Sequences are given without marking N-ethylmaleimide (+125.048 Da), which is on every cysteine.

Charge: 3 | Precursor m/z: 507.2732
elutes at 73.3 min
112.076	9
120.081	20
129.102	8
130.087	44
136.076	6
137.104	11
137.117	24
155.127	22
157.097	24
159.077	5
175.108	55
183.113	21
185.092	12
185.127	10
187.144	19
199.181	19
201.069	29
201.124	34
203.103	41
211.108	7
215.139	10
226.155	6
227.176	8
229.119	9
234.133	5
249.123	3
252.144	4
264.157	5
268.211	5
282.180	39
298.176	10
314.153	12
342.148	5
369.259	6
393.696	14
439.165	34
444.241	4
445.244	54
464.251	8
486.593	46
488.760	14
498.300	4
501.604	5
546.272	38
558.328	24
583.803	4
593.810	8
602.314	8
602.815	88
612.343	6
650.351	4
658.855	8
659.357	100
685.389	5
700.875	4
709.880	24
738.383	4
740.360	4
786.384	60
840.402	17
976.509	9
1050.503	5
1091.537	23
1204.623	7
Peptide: TTILDK(+8)CNETIK(+8)
Probability: 99%
Calculated monoisotopic mass: 1518.7934 Da | Backbone bonds with an ion: 11 of 11 | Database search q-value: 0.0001 | From protein: Heat shock 70 kDa protein cognate 4 (Hsc70-4, P11147) | Species: Drosophila melanogaster | Observed mass: 1518.798 Da | Order not fixed by the main ion series: none
Peaks accounted for:
y1	155.127
y2	268.211
y3	369.259
y4	498.300
y5	612.343
y6	840.402
y7	976.509
y7^2	488.760
y8	1091.537
y8^2	546.272
y9	1204.623
y9^2	602.815
y10^2	659.357
y11^2	709.880
b2	203.103
y1-18	137.117
y9-18^2	593.810
y10-18^2	650.351
y11-18^2	700.875
b2-18	185.092
b3-18	298.176
a2	175.108
internal-TI-28	187.144
internal-IL-28	199.181
internal-LD-28	201.124
internal-TI	215.139
internal-IL	227.176
internal-LD	229.119
internal-DK(+8)	252.144

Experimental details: The origin of the sample is Drosophila melanogaster. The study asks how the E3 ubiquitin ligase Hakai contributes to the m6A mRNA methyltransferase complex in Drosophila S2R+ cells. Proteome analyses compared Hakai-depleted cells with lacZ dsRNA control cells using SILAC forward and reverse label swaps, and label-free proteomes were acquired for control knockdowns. Recorded for this sample: strain: S2R+; material: cells; silac mix: Hakai knockdown (heavy) vs lacZ control knockdown (light), forward. The proteins were cleaved with trypsin. Measured on Q Exactive Plus (HCD).